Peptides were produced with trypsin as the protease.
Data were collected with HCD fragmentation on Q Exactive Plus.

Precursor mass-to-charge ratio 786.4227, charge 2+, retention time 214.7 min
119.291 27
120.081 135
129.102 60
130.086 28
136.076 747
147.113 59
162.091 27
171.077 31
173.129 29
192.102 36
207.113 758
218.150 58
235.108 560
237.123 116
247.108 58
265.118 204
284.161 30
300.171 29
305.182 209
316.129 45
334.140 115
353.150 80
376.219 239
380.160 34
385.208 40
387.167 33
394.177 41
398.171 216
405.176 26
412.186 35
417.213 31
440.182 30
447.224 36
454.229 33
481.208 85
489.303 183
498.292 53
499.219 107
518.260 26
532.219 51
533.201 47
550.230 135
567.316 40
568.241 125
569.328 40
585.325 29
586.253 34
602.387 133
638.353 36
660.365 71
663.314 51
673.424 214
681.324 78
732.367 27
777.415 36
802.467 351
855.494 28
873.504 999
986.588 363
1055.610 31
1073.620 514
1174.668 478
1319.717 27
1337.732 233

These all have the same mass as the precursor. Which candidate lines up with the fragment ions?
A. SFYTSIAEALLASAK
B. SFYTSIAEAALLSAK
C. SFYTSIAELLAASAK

Option A: SFYTSIAEALLASAK.

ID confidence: 99%
Ions assigned: imm. F (120.08), y1-H2O (129.10), y1-NH3 (130.09), imm. Y (136.08), y1 (147.11), a2 (207.11), y2 (218.15), b2 (235.11), int(YT-CO) (237.12), int(YT-H2O) (247.11), int(YT) (265.12), y3 (305.18), y4 (376.22), b3-H2O (380.16), int(IAEA) (385.21), int(FYT-H2O) (394.18), b3 (398.17), int(FYT) (412.19), b4-H2O (481.21), y5 (489.30), b4 (499.22), b5-H2O (568.24), b5 (586.25), y6 (602.39), y13-H2O++ (660.37), y7 (673.42), b6-H2O (681.32), prec-H2O++ (777.42), y8 (802.47), y9-H2O (855.49), y9 (873.50), y10 (986.59), y11-H2O (1055.61), y11 (1073.62), y12 (1174.67), y13-H2O (1319.72), y13 (1337.73)